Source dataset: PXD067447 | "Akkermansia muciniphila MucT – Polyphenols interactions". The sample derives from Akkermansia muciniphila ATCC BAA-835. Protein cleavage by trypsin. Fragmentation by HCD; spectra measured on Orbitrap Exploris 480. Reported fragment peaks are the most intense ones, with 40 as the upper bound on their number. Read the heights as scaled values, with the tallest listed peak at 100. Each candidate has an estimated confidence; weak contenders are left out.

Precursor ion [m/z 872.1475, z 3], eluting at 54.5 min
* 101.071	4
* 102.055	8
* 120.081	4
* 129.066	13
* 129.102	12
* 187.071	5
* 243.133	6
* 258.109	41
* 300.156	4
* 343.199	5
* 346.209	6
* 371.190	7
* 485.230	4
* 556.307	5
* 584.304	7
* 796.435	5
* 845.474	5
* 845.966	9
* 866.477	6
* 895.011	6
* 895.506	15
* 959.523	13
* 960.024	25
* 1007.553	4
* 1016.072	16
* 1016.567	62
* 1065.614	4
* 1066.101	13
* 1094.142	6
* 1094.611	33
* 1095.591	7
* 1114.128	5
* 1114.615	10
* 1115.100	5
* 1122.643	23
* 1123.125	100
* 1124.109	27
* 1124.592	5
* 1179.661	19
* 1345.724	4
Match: AGELGGVLEVVLNRLAEYQEKAQK (90%)
Modified residues: none
Molecular formula: C115H192N32O37
Calculated mass: 2613.4126 Da
Cleavages seen: 9 of 23
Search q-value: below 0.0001
Organism: Akkermansia muciniphila
Interpreted peaks:
- y3+, 346.209
- y14++, 845.474
- y15++, 895.011
- y16++, 959.523
- y17++, 1016.072
- y18++, 1065.614
- y20++, 1122.643
- b2+, 129.066
- b3+, 258.109
- b4+, 371.190
- b6+, 485.230
- b7+, 584.304
- y1-H2O+, 129.102
- y11-H2O+, 1345.724
- y17-NH3++, 1007.553
- y20-NH3++, 1114.128
- a2+, 101.071
- a4+, 343.199
- a7+, 556.307
- precursor-NH3+++, 866.477
- GEL internal, 300.156
- imm(E), 102.055
- y16++ iso1, 960.024